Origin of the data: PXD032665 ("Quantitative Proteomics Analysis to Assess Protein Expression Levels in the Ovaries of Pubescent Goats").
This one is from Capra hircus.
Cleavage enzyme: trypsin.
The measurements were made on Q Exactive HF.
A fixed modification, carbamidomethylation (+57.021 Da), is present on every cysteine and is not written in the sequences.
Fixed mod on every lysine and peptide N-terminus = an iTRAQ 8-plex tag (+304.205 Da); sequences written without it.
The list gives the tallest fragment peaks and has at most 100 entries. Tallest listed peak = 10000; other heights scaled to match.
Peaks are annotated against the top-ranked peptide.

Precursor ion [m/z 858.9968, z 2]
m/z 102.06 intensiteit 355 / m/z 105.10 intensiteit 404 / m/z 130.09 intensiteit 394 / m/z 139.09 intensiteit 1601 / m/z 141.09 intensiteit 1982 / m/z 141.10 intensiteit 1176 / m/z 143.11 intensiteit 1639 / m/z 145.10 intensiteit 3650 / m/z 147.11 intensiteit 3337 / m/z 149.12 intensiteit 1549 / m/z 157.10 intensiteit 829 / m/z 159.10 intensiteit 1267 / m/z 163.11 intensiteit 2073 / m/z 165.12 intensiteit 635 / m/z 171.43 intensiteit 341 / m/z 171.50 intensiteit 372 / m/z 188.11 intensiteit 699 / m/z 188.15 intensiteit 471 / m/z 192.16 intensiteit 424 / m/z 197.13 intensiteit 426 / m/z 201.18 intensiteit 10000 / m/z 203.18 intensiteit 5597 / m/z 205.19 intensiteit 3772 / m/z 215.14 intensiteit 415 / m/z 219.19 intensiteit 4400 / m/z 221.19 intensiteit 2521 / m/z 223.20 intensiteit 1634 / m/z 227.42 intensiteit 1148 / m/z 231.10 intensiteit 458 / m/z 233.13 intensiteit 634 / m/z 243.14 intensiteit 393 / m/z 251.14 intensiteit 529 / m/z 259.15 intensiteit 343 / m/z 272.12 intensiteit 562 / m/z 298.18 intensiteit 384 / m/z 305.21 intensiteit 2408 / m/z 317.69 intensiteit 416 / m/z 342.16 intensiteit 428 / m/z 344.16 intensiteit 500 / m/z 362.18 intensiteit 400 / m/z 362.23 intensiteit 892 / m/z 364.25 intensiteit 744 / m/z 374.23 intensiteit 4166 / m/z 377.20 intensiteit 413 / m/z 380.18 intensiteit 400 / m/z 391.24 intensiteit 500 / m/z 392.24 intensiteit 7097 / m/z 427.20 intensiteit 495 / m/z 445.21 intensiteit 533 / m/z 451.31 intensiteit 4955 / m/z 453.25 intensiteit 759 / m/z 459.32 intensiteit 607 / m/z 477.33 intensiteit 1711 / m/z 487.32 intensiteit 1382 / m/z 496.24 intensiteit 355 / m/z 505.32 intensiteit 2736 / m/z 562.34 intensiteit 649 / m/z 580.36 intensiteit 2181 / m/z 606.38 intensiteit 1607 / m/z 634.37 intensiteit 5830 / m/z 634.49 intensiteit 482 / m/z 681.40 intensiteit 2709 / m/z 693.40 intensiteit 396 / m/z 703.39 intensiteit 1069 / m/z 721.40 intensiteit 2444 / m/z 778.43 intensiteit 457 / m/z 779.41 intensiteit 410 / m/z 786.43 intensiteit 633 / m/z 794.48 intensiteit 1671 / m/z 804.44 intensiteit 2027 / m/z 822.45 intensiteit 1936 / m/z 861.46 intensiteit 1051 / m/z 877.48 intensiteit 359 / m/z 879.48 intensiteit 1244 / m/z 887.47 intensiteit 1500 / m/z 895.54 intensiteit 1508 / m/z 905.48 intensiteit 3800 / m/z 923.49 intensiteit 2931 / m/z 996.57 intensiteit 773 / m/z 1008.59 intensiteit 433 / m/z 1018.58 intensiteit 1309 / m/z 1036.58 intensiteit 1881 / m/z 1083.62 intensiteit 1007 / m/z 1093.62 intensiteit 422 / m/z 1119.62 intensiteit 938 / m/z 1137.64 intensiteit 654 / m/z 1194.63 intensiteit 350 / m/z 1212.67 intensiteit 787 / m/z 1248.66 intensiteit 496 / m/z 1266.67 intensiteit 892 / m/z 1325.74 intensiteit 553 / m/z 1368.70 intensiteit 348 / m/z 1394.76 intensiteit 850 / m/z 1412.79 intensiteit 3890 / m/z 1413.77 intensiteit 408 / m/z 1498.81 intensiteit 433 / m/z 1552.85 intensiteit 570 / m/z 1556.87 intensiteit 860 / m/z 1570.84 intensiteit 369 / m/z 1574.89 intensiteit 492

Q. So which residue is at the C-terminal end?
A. Residue: lysine (K).

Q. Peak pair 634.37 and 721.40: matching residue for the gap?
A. A residue mass of 87.03, that of serine (S), matches the observed gap of 87.03.

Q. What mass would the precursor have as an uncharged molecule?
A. 1715.979 Da. Working: subtract the proton mass 1.00728 from the m/z, then multiply by 2.

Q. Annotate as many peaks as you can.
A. 451.31 = y(1) +K, 580.36 = y(2) +E, 681.40 = y(3) +T, 794.48 = y(4) +L, 895.54 = y(5) +T, 996.57 = y(6) +T, 1083.62 = y(7) +S, 1212.67 = y(8) +E, 1325.74 = y(9) +L, 392.24 = b(1) +S, 505.32 = b(2) +L, 634.37 = b(3) +E, 721.40 = b(4) +S, 822.45 = b(5) +T, 923.49 = b(6) +T, 1036.58 = b(7) +L, 1137.64 = b(8) +T, 1266.67 = b(9) +E, 562.34 = y(2)-H2O, 1194.63 = y(8)-H2O, 487.32 = b(2)-H2O, 703.39 = b(4)-H2O, 804.44 = b(5)-H2O, 905.48 = b(6)-H2O, 1018.58 = b(7)-H2O, 1119.62 = b(8)-H2O, 1248.66 = b(9)-H2O, 364.25 = a(1), 477.33 = a(2), 606.38 = a(3), 693.40 = a(4), 1008.59 = a(7), 231.10 = TE internal, 102.06 = imm E, 305.21 = whole tag

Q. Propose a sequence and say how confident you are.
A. SLESTTLTEK - confident, 99%

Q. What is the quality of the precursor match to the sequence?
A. The error is +1.4 ppm relative to the theoretical m/z of 858.9956.